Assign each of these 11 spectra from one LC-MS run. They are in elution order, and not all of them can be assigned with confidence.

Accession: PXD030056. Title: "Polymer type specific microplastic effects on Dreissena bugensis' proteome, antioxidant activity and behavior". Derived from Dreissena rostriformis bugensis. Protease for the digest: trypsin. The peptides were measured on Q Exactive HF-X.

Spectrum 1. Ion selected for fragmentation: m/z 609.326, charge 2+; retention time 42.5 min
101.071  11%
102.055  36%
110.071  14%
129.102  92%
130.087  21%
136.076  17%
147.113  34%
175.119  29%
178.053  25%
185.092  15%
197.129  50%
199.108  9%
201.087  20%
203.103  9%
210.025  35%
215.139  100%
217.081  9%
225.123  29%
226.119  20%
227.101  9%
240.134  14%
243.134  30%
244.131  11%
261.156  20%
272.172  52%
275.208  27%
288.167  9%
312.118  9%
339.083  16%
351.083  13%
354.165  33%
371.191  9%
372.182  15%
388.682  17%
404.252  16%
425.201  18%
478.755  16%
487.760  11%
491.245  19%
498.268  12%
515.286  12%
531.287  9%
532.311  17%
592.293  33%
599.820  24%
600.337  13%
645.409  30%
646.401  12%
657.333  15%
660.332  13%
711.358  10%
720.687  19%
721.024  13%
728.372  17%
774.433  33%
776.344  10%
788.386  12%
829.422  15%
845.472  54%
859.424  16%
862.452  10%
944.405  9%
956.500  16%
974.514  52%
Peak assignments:
147.113: y1 +K
275.208: y2 +K
404.252: y3 +E
532.311: y4 +Q
774.433: y6 +EL
845.472: y7 +A
974.514: y8 +E
487.760: y8²⁺
243.134: b2 +EL
129.102: y1-H2O
130.087: y1-NH3
515.286: y4-NH3
956.500: y8-H2O
478.755: y8-H2O²⁺
225.123: b2-H2O
354.165: b3-H2O
425.201: b4-H2O
102.055: a1
215.139: a2
599.820: parent-H2O²⁺
201.087: int EA
371.191: int ELQ
101.071: immonium Q
Proposed peptide: ELEAELQEKK via the M+1 peak (0.99)
Elemental formula: C52H89N13O20; Explained intensity: 50%; From protein: FERM domain-containing protein (DPMN_055454, A0A9D4CQT9); Order not shown by the fragments: E1-L2, E5-L6

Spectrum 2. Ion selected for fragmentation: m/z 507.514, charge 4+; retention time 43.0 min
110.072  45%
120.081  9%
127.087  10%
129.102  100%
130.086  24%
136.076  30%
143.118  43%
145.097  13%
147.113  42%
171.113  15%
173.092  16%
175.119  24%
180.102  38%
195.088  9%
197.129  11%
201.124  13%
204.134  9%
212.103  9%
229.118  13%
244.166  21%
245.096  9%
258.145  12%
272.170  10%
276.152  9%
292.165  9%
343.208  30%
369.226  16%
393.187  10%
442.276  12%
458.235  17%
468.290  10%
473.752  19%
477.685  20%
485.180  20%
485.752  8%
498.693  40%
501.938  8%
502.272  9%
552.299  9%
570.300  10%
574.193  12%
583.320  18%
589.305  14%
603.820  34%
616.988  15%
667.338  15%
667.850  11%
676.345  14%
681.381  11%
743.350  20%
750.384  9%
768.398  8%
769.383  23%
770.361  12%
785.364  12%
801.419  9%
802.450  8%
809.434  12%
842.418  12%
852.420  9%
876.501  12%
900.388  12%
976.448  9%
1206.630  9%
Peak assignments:
147.113: y1 +K
276.152: y2 +E
552.299: y4 +LY
667.338: y5 +D
1206.630: y10
603.820: y10²⁺
570.300: y14³⁺
589.305: y15³⁺ +G
129.102: y1-H2O
130.086: y1-NH3
258.145: y2-H2O
197.129: b2-CH4SO
136.076: immonium Y
Proposed peptide: IM[+15.9949]GPNYKPGKKEDLYEK via the M+1 peak (0.65) / IMGP[+15.9949]NYKPGKKEDLYEK via the M+1 peak (0.20)
From protein: Tr-type G domain-containing protein (DPMN_107685, A0A9D4K7C8)

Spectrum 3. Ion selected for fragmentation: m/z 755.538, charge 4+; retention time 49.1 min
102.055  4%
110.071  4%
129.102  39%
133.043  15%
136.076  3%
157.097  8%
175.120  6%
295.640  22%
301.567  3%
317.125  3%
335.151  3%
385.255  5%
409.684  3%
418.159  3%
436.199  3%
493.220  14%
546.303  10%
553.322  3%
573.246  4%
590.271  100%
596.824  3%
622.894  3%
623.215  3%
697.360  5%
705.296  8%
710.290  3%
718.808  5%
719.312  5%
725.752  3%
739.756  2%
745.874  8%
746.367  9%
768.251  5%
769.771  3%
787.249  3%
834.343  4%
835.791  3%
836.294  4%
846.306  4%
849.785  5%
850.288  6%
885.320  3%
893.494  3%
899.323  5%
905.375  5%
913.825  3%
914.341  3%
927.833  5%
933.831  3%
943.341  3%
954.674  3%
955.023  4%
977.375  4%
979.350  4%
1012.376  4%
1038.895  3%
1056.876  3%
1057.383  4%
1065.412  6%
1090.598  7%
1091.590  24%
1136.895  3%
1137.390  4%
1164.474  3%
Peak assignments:
175.120: y1 +R
335.151: y2 +C[+57.0215]
436.199: y3 +T
493.220: y4 +G
590.271: y5 +P
295.640: y5²⁺
705.296: y6 +D
834.343: y7 +E
905.375: y8 +A
1065.412: y9 +C[+57.0215]
1164.474: y10 +V
954.674: y23³⁺
157.097: b2 +GV
317.125: b3 +C[+57.0215]
943.341: b8
846.306: b14²⁺
927.833: b15²⁺ +Y
977.375: b16²⁺ +V
1057.383: b17²⁺ +C[+57.0215]
573.246: y5-NH3
129.102: a2
102.055: immonium E
110.071: immonium H
133.043: immonium C(cam)
136.076: immonium Y
Proposed peptide: GVC[+57.0215]C[+57.0215]DDHVHC[+57.0215]C[+57.0215]PHGYVC[+57.0215]AEDPGTC[+57.0215]R via the M+1 peak (0.99)
Elemental formula: C118H176N40O42S6; Explained intensity: 61%; From protein: Granulins domain-containing protein (DPMN_059675, A0A9D4C4F7); Order not shown by the fragments: G1-V2, C4-V8, H9-G14

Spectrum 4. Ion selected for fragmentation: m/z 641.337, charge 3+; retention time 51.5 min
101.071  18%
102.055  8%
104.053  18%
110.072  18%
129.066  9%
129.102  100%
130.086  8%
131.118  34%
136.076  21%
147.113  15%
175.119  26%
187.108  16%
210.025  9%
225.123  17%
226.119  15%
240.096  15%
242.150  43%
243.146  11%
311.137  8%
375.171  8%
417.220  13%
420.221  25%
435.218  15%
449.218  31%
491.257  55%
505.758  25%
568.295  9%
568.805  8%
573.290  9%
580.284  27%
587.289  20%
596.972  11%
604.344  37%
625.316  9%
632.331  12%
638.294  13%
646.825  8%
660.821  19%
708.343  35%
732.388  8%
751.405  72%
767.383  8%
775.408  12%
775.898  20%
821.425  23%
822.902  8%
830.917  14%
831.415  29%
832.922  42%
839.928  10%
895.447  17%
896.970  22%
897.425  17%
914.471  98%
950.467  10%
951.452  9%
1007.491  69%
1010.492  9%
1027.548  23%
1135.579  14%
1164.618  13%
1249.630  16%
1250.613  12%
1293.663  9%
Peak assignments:
175.119: y1 +R
417.220: y3 +NQ
580.284: y4 +Y
708.343: y5 +Q
821.425: y6 +I
950.467: y7 +E
1007.491: y8 +G
1135.579: y9 +K
568.295: y9²⁺
1249.630: y10 +N
625.316: y10²⁺
732.388: y12²⁺ +TL
775.898: y13²⁺ +S
839.928: y14²⁺ +Q
242.150: b2 +IQ
767.383: y13-NH3²⁺
830.917: y14-H2O²⁺
831.415: y14-NH3²⁺
895.447: y15-NH3²⁺
225.123: b2-NH3
101.071: immonium Q
102.055: immonium E
136.076: immonium Y
Proposed peptide: IQQSTLNKGEIQYNQR via the M+2 peak (0.99)
Elemental formula: C81H134N26O28; Explained intensity: 34%; From protein: Cilia- and flagella-associated protein 58 central coiled coil domain-containing protein (DPMN_067415, A0A9D3YX86); Order not shown by the fragments: I1-Q2, T5-L6, N14-Q15

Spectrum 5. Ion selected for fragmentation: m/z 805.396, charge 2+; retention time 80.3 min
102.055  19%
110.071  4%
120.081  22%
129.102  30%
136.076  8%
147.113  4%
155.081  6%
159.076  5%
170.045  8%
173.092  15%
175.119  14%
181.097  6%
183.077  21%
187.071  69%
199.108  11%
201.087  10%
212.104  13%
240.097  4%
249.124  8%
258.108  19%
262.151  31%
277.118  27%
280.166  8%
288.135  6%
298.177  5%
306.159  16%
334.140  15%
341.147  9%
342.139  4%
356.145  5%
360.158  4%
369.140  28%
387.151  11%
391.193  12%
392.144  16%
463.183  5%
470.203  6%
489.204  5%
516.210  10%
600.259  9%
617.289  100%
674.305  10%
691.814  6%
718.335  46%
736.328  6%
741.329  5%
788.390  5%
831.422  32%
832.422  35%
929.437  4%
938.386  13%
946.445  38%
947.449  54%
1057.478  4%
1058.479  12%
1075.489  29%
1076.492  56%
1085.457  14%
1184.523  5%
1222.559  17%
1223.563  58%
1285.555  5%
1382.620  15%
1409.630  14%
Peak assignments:
175.119: y1 +R
306.159: y2 +M
736.328: y6
938.386: y8 +SD
1085.457: y9 +F
1184.523: y10 +V
1285.555: y11 +T
1382.620: y12 +P
691.814: y12²⁺
718.335: b13²⁺
120.081: immonium F
Proposed peptide: VKPTVFSDVTDDMR (0.90)
Elemental formula: C69H112N18O24S; Explained intensity: 15%; Order not shown by the fragments: V1-K2, S7-D8, V9-D12

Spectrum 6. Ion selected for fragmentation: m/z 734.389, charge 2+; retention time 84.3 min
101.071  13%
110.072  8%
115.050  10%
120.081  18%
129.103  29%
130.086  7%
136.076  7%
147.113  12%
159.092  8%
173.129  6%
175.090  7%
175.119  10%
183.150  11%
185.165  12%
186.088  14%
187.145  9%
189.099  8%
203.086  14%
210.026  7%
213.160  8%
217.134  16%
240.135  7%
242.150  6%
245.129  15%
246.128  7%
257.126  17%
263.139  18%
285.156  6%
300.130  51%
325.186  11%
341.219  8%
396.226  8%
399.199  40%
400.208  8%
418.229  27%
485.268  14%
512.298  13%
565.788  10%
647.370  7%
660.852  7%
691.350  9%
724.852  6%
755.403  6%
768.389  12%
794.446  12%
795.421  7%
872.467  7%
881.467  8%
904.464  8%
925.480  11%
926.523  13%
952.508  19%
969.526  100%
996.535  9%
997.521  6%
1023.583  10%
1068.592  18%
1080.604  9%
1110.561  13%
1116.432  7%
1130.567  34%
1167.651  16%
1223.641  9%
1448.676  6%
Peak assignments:
147.113: y1 +K
418.229: y4 +PSS
647.370: y6 +SK[+14.0157]
794.446: y7 +F
925.480: y8 +M
1110.561: y10 +NA
1223.641: y11 +L
660.852: y12²⁺ +P
245.129: b2 +FP
129.103: y1-H2O
130.086: y1-NH3
1130.567: b10-NH3
565.788: b10-NH3²⁺
217.134: a2
325.186: int PLN
396.226: int PLNA
120.081: immonium F
Proposed peptide: FPLNAMFSK[+14.0157]PSSK (0.90)
Elemental formula: C68H106N16O18S; Explained intensity: 28%; From protein: Actin-related protein 2/3 complex subunit 3 (DPMN_010265, A0A9D4MYH8); Order not shown by the fragments: N4-A5, S8-K9, P10-S12

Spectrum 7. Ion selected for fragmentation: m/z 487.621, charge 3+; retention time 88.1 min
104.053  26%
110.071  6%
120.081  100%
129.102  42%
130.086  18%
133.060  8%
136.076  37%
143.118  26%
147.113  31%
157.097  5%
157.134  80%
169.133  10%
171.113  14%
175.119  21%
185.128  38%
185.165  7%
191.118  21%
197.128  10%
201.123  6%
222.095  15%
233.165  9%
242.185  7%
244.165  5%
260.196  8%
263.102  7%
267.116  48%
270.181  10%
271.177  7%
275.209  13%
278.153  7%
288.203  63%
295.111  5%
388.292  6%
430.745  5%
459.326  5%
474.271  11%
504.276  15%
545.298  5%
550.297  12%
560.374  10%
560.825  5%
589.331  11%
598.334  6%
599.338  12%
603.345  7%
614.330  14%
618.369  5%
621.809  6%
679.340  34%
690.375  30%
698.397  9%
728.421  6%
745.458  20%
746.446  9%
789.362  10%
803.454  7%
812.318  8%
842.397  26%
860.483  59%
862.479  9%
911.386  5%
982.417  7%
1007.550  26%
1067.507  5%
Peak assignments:
147.113: y1 +K
275.209: y2 +K
388.292: y3 +L
459.326: y4 +A
560.374: y5 +T
745.458: y7 +GQ
860.483: y8 +N[+0.9840]
430.745: y8²⁺
1007.550: y9 +F
504.276: y9²⁺
560.825: y10²⁺ +L
589.331: y11²⁺ +G
185.128: b2 +AL
129.102: y1-H2O
130.086: y1-NH3
728.421: y7-NH3
157.134: a2
143.118: int GL-CO
157.097: int VG
171.113: int GL
242.185: int LK
263.102: int FN[+0.9840]
270.181: int LVG
120.081: immonium F
Proposed peptide: ALVGLFN[+0.9840]GQTALKK (0.98)
Elemental formula: C67H113N17O19; Explained intensity: 50%; Order not shown by the fragments: A1-L2, G8-Q9

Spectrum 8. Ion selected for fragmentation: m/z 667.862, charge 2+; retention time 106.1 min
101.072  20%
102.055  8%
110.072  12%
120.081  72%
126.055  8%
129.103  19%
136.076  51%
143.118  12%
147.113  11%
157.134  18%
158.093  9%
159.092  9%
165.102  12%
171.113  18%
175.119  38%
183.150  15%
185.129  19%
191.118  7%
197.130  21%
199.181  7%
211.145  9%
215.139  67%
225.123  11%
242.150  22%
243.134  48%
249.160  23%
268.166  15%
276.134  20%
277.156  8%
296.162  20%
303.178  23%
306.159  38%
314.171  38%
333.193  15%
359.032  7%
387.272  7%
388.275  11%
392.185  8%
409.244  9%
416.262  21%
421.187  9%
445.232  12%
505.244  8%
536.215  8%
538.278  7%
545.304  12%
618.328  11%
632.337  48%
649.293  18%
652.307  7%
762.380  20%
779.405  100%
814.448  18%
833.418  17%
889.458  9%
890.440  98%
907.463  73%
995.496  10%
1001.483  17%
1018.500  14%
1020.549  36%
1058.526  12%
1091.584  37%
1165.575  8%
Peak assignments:
175.119: y1 +R
303.178: y3 +GA
416.262: y4 +I
545.304: y5 +E
632.337: y6 +S
779.405: y7 +F
907.463: y8 +Q
1020.549: y9 +L
1091.584: y10 +A
243.134: b2 +EL
314.171: b3 +A
158.093: y1-NH3
762.380: y7-NH3
889.458: y8-H2O
890.440: y8-NH3
445.232: y8-H2O²⁺
225.123: b2-H2O
296.162: b3-H2O
409.244: b4-H2O
102.055: a1
215.139: a2
143.118: int IG-CO
157.134: int LA-CO
171.113: int IG
185.129: int LA
242.150: int LQ
276.134: int QF
101.072: immonium Q
120.081: immonium F
Proposed peptide: ELALQFSEIGAR via the M+1 peak (0.99)
Elemental formula: C59H96N16O19; Explained intensity: 66%; From protein: Short-chain dehydrogenase/reductase 3 (DPMN_072028, A0A9D3Z7U1); Order not shown by the fragments: E1-L2, G10-A11

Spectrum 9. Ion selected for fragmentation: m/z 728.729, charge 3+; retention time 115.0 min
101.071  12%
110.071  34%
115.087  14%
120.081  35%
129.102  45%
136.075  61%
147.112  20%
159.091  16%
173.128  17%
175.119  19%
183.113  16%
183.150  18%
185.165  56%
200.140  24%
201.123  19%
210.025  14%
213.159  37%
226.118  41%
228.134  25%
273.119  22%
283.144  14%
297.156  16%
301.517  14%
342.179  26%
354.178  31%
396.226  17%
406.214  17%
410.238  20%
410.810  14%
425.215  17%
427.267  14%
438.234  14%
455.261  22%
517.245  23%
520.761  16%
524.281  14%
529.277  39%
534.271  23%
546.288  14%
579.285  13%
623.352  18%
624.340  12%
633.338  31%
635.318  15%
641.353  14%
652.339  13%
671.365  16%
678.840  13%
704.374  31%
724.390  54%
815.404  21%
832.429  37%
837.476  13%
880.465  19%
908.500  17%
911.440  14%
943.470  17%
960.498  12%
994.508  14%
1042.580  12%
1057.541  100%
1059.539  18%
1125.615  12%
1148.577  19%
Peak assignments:
147.112: y1 +K
406.214: y3 +QM
534.271: y4 +Q
633.338: y5 +V
704.374: y6 +A
832.429: y7 +Q
960.498: y8 +Q
1057.541: y9 +P
529.277: y9²⁺
228.134: b3 +AGV
342.179: b4 +N
455.261: b5 +I
641.353: b7 +SV
1125.615: b12
129.102: y1-H2O
517.245: y4-NH3
815.404: y7-NH3
943.470: y8-NH3
520.761: y9-NH3²⁺
438.234: b5-NH3
524.281: b6-H2O
623.352: b7-H2O
624.340: b7-NH3
101.071: a2
200.140: a3
427.267: a5
273.119: int TGN
354.178: int PQQ
425.215: int PQQA
652.339: int PQQAVQ
Proposed peptide: AGVNISVVTGNLPQQAVQQMK via the M+2 peak (0.99)
Elemental formula: C93H160N28O30S; Explained intensity: 49%; Order not shown by the fragments: A1-V3, S6-V7, V8-L12, Q19-M20

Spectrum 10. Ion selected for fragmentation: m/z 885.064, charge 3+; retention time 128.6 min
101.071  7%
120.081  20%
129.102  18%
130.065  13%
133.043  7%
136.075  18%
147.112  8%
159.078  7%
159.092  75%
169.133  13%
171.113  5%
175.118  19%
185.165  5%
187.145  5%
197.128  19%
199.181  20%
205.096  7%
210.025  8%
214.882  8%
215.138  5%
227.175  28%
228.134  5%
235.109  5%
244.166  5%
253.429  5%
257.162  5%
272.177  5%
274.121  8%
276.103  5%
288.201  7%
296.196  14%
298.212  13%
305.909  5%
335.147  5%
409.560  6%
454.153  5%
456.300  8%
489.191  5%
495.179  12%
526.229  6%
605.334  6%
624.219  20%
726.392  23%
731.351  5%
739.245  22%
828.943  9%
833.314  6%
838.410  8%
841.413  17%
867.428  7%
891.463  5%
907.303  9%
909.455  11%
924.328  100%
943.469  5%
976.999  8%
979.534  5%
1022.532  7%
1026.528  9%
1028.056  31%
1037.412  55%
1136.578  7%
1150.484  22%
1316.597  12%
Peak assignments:
175.118: y1 +R
335.147: y2 +C[+57.0215]
495.179: y3 +C[+57.0215]
624.219: y4 +E
739.245: y5 +D
924.328: y7 +GQ
1037.412: y8 +I
1150.484: y9 +L
227.175: b2 +IL
298.212: b3 +A
1316.597: b12
907.303: y7-NH3
454.153: y7-NH3²⁺
199.181: a2
171.113: int IG
101.071: immonium Q
133.043: immonium C(cam)
159.092: immonium W
Proposed peptide: ILAWSEGESTNQWLIGQDEC[+57.0215]C[+57.0215]R via the M+1 peak (0.95)
Elemental formula: C112H170N32O39S2; Explained intensity: 51%; From protein: N-acetyl-D-glucosamine kinase (DPMN_166850, A0A9D4F3B6); Order not shown by the fragments: W4-Q12, G16-Q17

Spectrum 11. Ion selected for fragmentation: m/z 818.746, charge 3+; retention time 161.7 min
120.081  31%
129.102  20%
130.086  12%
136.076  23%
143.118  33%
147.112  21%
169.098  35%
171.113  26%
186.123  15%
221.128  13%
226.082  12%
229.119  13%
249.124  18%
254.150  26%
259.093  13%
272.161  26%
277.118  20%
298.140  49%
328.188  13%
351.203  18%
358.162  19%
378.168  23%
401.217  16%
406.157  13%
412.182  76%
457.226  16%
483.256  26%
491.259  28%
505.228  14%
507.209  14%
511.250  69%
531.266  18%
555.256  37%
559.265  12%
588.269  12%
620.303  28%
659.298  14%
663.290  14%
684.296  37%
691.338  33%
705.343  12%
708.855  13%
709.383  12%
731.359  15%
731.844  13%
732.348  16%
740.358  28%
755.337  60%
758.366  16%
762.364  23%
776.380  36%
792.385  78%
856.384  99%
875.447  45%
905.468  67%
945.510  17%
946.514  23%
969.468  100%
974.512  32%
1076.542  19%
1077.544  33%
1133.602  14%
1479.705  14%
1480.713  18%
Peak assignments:
147.112: y1 +K
351.203: y3 +GF
555.256: y5 +GM[+15.9949]
684.296: y6 +E
755.337: y7 +A
378.168: y7²⁺
856.384: y8 +T
969.468: y9 +L
1479.705: y14
740.358: y14²⁺
171.113: b2 +GI
272.161: b3 +T
776.380: b7
875.447: b8 +V
974.512: b9 +V
129.102: y1-H2O
130.086: y1-NH3
491.259: y5-CH4SO
620.303: y6-CH4SO
691.338: y7-CH4SO
792.385: y8-CH4SO
905.468: y9-CH4SO
731.359: y14-H2O²⁺
731.844: y14-NH3²⁺
254.150: b3-H2O
401.217: b4-H2O
659.298: b6-H2O
758.366: b7-H2O
143.118: a2
169.098: int PA
221.128: int TF-CO
229.119: int EV
249.124: int TF
259.093: int EE
277.118: int FE
298.140: int PAE
328.188: int EVV
358.162: int EEV
406.157: int FEE
412.182: int PAEN
457.226: int EEVV
505.228: int FEEV
507.209: int TFEE
511.250: int PAENV
120.081: immonium F
732.348: y14-NH3²⁺ M+1
1480.713: y14 M+1
Proposed peptide: GITFEEVVVPAENVLTAEGM[+15.9949]GFK via the M+1 peak (0.99)
Elemental formula: C110H173N25O36S; Explained intensity: 83%; From protein: Medium-chain specific acyl-CoA dehydrogenase, mitochondrial (DPMN_179568, A0A9D4IKW3); Order not shown by the fragments: G1-I2, F4-V7, P10-V14, G19-M20, G21-F22